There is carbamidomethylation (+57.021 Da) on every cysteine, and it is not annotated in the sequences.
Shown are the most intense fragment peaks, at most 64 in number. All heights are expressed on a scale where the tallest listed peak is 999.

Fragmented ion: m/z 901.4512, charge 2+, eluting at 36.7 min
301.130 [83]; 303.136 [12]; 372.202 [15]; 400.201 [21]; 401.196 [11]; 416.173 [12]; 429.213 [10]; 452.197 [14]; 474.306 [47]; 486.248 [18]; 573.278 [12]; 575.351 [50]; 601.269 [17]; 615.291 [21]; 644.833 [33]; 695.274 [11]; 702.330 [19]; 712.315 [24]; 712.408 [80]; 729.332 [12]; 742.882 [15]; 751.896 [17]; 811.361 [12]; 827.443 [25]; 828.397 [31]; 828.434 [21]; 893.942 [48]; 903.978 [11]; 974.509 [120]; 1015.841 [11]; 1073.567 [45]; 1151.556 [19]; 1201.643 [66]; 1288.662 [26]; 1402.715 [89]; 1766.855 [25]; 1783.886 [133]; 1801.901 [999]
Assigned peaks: 474.31 y4; 575.35 y5; 712.41 y6; 827.44 y7; 974.51 y8; 1073.57 y9; 1201.64 y10; 1288.66 y11; 644.83 y11++; 1402.72 y12; 301.13 b3; 400.20 b4; 601.27 b6; 729.33 b7; 828.40 b8; 742.88 y13-NH3++; 712.32 b7-NH3; 811.36 b8-NH3; 372.20 a4; 573.28 a6; 1801.90 parent
Interpretation: GGWVNSQVFDHTSVLR [0.99]
Modified residues: none | Chemical formula: C80H120N24O24 | Theoretical neutral mass: 1800.8907 Da | Precursor mass error: -1.6 ppm | Explained intensity: 82% | Cleavages seen: 10 of 15 | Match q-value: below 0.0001 | Protein match: phospholipase C (CCNA_03126, A0A0H3CCF7) | Position in protein: 413-428 | Neutral mass: 1800.888 Da | Stretches of unproven order: G1-W3, S13-R16

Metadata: Species of origin: Caulobacter vibrioides NA1000. Conditions of this sample: strain: NA1000; material: whole cells. The peptides come from proteins digested with trypsin. The instrument in this experiment was timsTOF Pro.